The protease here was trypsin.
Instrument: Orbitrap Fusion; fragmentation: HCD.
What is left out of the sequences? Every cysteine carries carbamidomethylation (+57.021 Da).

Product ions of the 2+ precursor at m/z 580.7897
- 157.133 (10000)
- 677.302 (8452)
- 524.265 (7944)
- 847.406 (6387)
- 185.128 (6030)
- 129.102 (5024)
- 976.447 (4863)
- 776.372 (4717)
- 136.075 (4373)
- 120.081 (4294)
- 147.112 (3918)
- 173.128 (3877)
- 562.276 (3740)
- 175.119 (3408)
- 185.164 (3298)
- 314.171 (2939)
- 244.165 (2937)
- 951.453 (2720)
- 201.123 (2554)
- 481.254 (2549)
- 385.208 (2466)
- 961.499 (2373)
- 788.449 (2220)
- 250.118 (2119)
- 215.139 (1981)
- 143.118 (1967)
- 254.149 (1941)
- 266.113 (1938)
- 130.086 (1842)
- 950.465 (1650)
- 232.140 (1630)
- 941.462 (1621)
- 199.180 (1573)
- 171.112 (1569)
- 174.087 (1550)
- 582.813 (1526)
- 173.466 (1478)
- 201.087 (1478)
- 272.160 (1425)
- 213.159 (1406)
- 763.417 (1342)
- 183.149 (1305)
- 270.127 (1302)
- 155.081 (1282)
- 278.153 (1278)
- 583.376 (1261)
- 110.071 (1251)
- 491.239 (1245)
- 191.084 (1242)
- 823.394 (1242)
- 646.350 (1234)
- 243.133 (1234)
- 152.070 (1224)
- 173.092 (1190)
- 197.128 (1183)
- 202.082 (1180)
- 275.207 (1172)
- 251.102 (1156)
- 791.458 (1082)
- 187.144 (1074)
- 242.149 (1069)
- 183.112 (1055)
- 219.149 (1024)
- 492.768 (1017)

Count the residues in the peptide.
A total of 11 residues.

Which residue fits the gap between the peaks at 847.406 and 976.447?
With a residue mass of 129.043, glutamate (E) matches the gap of 129.041.

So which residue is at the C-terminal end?
That is arginine (R).

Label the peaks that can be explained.
y1 +R 175.119
y2 +G 232.140
y4 +CV 491.239
y5 +A 562.276
y6 +D 677.302
y7 +V 776.372
y8 +A 847.406
y9 +E 976.447
b2 +AL 185.128
b3 +E 314.171
b4 +A 385.208
a2 157.133

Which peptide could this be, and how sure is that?
ALEAVDACVGR, probability 0.99